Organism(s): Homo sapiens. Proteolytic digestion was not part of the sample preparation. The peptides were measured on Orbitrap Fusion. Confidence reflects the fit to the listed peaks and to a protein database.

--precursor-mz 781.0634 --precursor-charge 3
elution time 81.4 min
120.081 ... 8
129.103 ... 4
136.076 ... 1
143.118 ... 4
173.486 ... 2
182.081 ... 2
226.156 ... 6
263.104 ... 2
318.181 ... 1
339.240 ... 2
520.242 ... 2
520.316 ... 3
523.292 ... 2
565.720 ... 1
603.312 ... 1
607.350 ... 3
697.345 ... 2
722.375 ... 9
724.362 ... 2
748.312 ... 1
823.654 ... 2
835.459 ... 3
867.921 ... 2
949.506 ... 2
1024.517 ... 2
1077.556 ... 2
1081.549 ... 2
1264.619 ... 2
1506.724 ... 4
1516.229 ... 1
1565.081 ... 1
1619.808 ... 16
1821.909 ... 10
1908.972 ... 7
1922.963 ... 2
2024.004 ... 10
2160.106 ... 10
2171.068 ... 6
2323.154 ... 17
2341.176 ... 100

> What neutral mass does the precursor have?
2340.168 Da, the result of (m/z minus 1.00728) times 3.

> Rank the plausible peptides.
GLFDSPVKEYQQNIDSPKLY [firm]

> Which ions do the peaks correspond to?
imm F 120.08
imm Y 136.08
a2 143.12
y1 182.08
PK internal 226.16
FD internal 263.10
b3 318.18
PKL internal 339.24
b5 520.24
y4 520.32
y10++ 603.31
y5 607.35
y6 722.38
y18+++ 724.36
y7 835.46
b15++ 867.92
y8 949.51
y9 1077.56
b11 1264.62
b13 1506.72
b14 1619.81
y16 1908.97
y17 2024.00
b19 2160.11
y18 2171.07
precursor 2341.18